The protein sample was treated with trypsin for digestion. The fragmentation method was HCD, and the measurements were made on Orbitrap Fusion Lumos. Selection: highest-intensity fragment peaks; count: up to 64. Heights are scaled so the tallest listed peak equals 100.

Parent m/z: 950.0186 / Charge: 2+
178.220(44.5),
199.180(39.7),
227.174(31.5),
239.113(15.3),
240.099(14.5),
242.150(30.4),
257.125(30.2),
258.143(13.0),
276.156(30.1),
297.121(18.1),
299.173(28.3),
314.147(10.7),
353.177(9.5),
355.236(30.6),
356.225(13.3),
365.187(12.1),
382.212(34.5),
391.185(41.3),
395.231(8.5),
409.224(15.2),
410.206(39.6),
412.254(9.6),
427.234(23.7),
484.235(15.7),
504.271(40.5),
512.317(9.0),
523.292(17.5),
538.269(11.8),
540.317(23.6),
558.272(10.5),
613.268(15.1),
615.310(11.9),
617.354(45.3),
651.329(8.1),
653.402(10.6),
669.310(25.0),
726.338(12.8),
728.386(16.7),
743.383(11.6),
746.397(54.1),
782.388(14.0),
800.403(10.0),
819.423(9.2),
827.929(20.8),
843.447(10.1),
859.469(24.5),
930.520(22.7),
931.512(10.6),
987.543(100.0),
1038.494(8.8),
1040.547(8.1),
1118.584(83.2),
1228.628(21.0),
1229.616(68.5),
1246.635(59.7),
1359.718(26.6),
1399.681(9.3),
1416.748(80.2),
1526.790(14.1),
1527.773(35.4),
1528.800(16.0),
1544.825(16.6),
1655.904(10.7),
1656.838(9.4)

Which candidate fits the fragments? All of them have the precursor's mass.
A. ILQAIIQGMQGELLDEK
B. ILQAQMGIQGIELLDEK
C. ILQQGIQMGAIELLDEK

Choose C, ILQQGIQMGAIELLDEK.

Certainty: confident, 99%
What each peak is:
276.16 → y2+ +EK
391.19 → y3+ +D
504.27 → y4+ +L
617.35 → y5+ +L
746.40 → y6+ +E
930.52 → y8+ +AI
987.54 → y9+ +G
1118.58 → y10+ +M
1246.64 → y11+ +Q
1359.72 → y12+ +I
1416.75 → y13+ +G
1544.83 → y14+ +Q
227.17 → b2+ +IL
355.24 → b3+ +Q
540.32 → b5+ +QG
653.40 → b6+ +I
258.14 → y2-H2O+
728.39 → y6-H2O+
1228.63 → y11-H2O+
1229.62 → y11-NH3+
615.31 → y11-NH3++
1526.79 → y14-H2O+
1527.77 → y14-NH3+
827.93 → y15-H2O++
523.29 → b5-NH3+
199.18 → a2+
242.15 → LQ internal
257.13 → QQ internal
299.17 → QGI internal
314.15 → QQG internal
427.23 → LQQG internal